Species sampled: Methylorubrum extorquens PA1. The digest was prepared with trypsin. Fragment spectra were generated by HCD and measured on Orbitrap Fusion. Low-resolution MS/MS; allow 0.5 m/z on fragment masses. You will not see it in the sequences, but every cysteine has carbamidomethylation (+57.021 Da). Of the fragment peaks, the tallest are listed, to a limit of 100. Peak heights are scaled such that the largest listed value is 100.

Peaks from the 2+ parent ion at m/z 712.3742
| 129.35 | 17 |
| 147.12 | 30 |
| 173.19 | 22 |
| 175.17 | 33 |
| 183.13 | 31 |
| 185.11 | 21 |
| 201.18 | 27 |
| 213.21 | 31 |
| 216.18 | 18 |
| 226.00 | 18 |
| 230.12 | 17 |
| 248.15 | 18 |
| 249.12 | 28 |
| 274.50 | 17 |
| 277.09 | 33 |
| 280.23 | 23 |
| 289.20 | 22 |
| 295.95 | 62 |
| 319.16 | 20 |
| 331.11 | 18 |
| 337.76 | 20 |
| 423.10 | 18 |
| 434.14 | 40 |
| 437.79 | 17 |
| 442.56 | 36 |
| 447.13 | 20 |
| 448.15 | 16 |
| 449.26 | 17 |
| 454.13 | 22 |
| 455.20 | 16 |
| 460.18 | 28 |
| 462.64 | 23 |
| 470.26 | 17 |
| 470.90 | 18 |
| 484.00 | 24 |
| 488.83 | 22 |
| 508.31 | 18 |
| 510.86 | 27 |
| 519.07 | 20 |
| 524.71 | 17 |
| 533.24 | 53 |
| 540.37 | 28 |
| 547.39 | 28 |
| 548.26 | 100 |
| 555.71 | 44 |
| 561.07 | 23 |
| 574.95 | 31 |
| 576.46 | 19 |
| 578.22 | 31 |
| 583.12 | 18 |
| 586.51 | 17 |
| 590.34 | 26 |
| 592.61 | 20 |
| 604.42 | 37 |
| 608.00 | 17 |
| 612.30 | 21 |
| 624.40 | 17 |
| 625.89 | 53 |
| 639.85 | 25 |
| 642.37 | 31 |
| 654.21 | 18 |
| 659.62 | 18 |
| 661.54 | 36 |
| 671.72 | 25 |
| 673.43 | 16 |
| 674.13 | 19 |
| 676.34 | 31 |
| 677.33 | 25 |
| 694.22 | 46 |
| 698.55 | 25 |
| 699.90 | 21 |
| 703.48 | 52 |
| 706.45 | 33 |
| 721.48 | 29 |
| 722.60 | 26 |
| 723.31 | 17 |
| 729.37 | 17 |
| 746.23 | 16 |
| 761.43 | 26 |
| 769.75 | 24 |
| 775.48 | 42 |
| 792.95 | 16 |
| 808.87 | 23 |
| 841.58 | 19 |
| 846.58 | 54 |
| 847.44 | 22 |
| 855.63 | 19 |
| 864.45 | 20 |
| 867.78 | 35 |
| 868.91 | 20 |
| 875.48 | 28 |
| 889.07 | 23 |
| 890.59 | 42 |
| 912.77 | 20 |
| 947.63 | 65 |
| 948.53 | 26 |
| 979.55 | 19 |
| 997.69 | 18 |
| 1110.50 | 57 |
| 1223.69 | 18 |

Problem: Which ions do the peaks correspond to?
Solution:
y1 +R 175.17
y2 +N 289.20
y4 +ML 533.24
y5 +Q 661.54
y6 +N 775.48
y7 +A 846.58
y8 +T 947.63
y9 +Y 1110.50
y9²⁺ 555.71
y10 +L 1223.69
b2 +VT 201.18
b5 +LYT 578.22
b2-H2O 183.13
a2 173.19
a4 449.26
p-H2O²⁺ 703.48
y7 13C 847.44
y8 13C 948.53

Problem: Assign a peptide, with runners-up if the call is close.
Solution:
  VTLYTANQMLNR, probability 0.99

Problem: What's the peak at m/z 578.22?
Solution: The peak at m/z 578.22 belongs to b5, i.e. the first 5 residues (VTLYT), charge 1+.

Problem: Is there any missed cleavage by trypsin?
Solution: None present.

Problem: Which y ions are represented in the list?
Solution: y1, y2, y4, y5, y6, y7, y8, y9 and y10.